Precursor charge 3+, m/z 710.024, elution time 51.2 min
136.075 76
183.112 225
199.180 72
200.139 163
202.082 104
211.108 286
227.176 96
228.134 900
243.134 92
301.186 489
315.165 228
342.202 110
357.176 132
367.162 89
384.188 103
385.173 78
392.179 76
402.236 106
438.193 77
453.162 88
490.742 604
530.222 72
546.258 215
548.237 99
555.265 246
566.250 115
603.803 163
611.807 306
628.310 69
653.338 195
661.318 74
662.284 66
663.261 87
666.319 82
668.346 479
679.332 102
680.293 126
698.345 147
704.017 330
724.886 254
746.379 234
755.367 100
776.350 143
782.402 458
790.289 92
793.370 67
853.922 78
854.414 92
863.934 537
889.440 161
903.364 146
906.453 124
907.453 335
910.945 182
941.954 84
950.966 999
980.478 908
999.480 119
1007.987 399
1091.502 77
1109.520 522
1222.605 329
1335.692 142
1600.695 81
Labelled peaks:
301.186	y3 +PGK
402.236	y4 +T
755.367	y7 +SHE
980.478	y9 +PQ
490.742	y9²⁺
1109.520	y10 +E
555.265	y10²⁺
1222.605	y11 +I
611.807	y11²⁺
1335.692	y12 +L
724.886	y13²⁺ +L
782.402	y14²⁺ +D
907.453	y16²⁺ +SY
950.966	y17²⁺ +S
1007.987	y18²⁺ +N
228.134	b2 +LN
315.165	b3 +S
680.293	b6 +SYD
793.370	b7 +L
906.453	b8 +L
1091.502	y10-H2O
546.258	y10-H2O²⁺
941.954	y17-H2O²⁺
999.480	y18-NH3²⁺
211.108	b2-NH3
384.188	b4-H2O
385.173	b4-NH3
548.237	b5-NH3
662.284	b6-H2O
663.261	b6-NH3
776.350	b7-NH3
200.139	a2
704.017	precursor-H2O³⁺
199.180	int LL-CO
202.082	int NS
227.176	int LL
243.134	int IE
342.202	int DLL
392.179	int YDL
453.162	int SSYD
136.075	Y immonium
Ranking:
- LNSSYDLLIEPQSHETPGK	confident, 99%
Modified residues: none; Intensity explained: 74%; Backbone bonds with an ion: 12 of 18; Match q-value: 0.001; Organism: Schizosaccharomyces pombe; Measured neutral mass: 2127.050 Da; Residues the ladder does not order: S4-Y5, P11-Q12, S13-E15, P17-K19

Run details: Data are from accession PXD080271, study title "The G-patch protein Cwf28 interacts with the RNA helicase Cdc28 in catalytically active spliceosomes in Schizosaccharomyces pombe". Derived from Schizosaccharomyces pombe. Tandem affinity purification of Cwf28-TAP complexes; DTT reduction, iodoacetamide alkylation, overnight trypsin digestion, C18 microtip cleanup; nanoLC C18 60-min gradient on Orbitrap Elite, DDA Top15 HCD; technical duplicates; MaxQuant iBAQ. The sample: strain: h- cwf28-TAP::KanMX4; genotype: Cwf28 C-terminally TAP-tagged; material: tandem affinity purification eluate from cells; treatment: bait: Cwf28-TAP; medium: YE + 5S, 32 °C; extract: tandem affinity purification, tryptic digest. Cleaved with trypsin. The fragmentation method was HCD, and the measurements were made on LTQ Orbitrap Elite.